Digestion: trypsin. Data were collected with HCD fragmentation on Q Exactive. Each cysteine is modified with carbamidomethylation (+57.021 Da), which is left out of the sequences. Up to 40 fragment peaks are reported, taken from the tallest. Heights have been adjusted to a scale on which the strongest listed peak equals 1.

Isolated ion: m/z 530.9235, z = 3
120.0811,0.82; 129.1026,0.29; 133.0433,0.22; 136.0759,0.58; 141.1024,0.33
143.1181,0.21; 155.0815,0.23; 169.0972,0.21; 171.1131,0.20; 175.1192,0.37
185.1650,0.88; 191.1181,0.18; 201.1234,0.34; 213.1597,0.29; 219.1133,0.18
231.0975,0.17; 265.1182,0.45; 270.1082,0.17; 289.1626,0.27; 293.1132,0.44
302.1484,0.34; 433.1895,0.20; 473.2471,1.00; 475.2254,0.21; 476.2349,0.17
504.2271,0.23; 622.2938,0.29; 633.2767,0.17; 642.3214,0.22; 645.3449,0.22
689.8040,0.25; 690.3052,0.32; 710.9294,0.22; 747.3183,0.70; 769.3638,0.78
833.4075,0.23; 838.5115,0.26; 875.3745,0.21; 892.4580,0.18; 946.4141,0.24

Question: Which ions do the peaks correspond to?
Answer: y1 = 175.1192, y4 = 473.2471, y5 = 633.2767, y6 = 690.3052, y7 = 747.3183, y8 = 875.3745, y9 = 946.4141, y13²⁺ = 689.8040, b2 = 213.1597, b6 = 645.3449, a2 = 185.1650, internal PG = 155.0815, internal PGF = 302.1484, internal PGFM = 433.1895, internal PGFMA = 504.2271, imm(F) = 120.0811, imm(C(cam)) = 133.0433

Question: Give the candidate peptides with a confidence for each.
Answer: VIPGFMAQGGCPNSR
Est. probability: 0.99
Next best: none

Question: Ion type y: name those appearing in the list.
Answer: y1, y4, y5, y6, y7, y8, y9 and y13.